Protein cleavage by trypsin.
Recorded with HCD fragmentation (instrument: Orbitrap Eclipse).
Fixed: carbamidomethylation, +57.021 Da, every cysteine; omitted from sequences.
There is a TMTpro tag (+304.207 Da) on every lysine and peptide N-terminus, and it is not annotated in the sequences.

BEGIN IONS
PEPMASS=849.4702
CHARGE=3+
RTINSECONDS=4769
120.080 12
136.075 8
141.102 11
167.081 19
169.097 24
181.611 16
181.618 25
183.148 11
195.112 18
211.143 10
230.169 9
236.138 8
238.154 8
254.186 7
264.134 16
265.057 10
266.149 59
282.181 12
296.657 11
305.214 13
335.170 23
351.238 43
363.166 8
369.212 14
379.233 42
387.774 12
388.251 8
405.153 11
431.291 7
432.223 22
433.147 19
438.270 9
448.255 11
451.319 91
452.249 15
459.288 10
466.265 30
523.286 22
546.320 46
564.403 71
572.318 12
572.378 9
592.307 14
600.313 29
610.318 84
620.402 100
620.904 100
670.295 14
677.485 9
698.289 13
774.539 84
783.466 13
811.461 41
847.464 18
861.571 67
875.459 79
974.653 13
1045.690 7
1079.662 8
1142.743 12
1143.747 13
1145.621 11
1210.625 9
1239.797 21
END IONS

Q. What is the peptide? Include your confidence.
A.
#1 M[Oxidation]ASPPAPS[Phospho]PAPPAISPIIK, probability 99%

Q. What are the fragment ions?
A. 141.102 PA-CO internal, 169.097 PA internal, 183.148 PI-CO internal, 195.112 PP internal, 211.143 PI internal, 265.057 PS[Phospho] internal, 266.149 PPA internal, 282.181 PAI internal, 305.214 whole tag, 369.212 PAIS internal, 379.233 PPAI internal, 387.774 y4++, 431.291 y5++, 433.147 PAPS[Phospho] internal, 451.319 y1+, 452.249 b1+, 459.288 b2-CH4SO+, 466.265 PPAIS internal, 523.286 b2+, 546.320 b3-CH4SO+, 564.403 y2+, 592.307 b3-H2O+, 610.318 b3+, 620.402 y9++, 620.904 y9++ isotope, 677.485 y3+, 774.539 y4+, 811.461 b6-CH4SO+, 847.464 a6+, 861.571 y5+, 875.459 b6+, 974.653 y6+, 1045.690 y7+, 1142.743 y8+, 1143.747 y8+ isotope, 1239.797 y9+

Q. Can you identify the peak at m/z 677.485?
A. Identity of m/z 677.485: y3+ - the last 3 residues (IIK), charge 1+.

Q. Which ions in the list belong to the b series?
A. b1, b2, b3 and b6.